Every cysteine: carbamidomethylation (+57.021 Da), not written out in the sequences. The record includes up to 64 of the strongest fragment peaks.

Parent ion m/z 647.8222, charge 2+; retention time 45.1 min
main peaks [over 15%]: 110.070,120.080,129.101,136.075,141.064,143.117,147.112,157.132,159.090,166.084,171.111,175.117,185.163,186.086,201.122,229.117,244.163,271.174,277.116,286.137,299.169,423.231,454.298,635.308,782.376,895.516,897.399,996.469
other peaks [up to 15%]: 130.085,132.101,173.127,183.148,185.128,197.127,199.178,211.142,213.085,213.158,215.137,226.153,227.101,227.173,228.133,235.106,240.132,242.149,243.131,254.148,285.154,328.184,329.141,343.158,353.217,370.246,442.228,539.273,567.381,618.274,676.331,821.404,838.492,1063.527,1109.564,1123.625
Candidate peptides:
#1 GGALVDFPDFTR [almost certain]
Formula: C59H87N15O18
Error: -4.2 ppm
Explained intensity: 39%
Bonds covered: 7 of 11
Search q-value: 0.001
Neutral mass: 1293.630 Da
Order taken from the database: G1-A3, P8-D9, F10-T11
Explained peaks: Imm-F = 120.080 | y1 = 175.117 | b3 = 186.086 | internal GAL = 242.149 | a4 = 271.174 | b4 = 299.169 | internal LVD = 328.184 | y3 = 423.231 | y5 = 635.308 | y6 = 782.376 | y7 = 897.399 | y8 = 996.469

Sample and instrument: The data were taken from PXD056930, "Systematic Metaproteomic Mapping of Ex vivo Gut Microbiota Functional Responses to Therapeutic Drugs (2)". The proteins underwent trypsin digestion. Setup: Orbitrap Exploris 480, HCD.